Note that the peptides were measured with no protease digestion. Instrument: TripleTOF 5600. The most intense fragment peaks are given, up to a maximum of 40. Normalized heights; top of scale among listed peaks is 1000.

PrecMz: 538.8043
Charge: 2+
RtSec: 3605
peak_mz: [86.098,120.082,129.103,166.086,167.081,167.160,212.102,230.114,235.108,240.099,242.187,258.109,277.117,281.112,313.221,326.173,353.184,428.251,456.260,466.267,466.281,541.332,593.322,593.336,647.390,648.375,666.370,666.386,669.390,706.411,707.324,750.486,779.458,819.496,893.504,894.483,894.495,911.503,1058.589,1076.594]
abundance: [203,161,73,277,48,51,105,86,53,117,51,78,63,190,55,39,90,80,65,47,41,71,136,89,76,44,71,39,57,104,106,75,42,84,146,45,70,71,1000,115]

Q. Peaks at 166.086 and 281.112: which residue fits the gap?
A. The peaks are 115.026 apart, matching aspartate (D) with residue mass 115.027.

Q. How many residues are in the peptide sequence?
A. Residue count: 9.

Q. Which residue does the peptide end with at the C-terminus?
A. Residue: phenylalanine (F).

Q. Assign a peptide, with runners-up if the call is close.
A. {"QEILKALDF": 0.98}

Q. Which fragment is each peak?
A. 166.086 y1, 281.112 y2, 593.336 y5, 706.411 y6, 819.496 y7, 258.109 b2, 911.503 b8, 456.260 b8²⁺, 240.099 b2-H2O, 353.184 b3-H2O, 466.267 b4-H2O, 666.386 b6-NH3, 779.458 b7-NH3, 893.504 b8-H2O, 894.495 b8-NH3, 230.114 a2, 1076.594 p, 242.187 LK internal, 313.221 LKA internal, 428.251 KALD internal, 86.098 immonium L/I, 120.082 immonium F

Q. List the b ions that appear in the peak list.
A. b2 and b8.

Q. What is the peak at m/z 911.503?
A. You are looking at b8 at m/z 911.503, which corresponds to the first 8 residues (QEILKALD), charge 1+.

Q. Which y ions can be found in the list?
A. y1, y2, y5, y6 and y7.

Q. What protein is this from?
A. Ninein (NIN, Q8N4C6), residues 323 to 331.